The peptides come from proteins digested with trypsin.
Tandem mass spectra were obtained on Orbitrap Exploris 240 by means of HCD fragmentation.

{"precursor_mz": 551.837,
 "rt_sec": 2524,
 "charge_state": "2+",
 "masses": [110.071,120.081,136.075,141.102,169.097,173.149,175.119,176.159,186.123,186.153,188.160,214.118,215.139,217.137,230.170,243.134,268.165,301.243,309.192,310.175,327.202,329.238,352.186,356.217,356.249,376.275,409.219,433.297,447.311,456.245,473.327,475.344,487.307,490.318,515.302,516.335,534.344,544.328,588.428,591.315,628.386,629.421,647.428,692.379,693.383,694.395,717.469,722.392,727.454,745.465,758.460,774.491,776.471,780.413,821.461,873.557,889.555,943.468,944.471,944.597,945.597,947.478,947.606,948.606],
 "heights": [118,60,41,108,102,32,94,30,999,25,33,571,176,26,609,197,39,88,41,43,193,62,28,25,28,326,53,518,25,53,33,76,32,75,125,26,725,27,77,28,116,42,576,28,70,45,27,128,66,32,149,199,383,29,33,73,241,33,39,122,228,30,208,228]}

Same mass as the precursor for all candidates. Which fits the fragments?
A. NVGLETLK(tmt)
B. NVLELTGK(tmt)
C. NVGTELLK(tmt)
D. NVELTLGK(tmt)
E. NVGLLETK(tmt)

Option B: NVLELTGK(tmt). Totals of matched b and y ions: 3 for A, 9 for B, 3 for C, 6 for D and 3 for E.

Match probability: 99%
Peak identities:
a_2 186.123
b_2 214.118
internal LT 215.139
intact tag 230.170
internal LE 243.134
b_3-18 309.192
b_3-17 310.175
b_3 327.202
internal LEL 356.217
y_1 376.275
y_2 433.297
b_4 456.245
y_3-18 516.335
y_3 534.344
y_4-18 629.421
y_4 647.428
y_5-18 758.460
y_5 776.471
y_6 889.555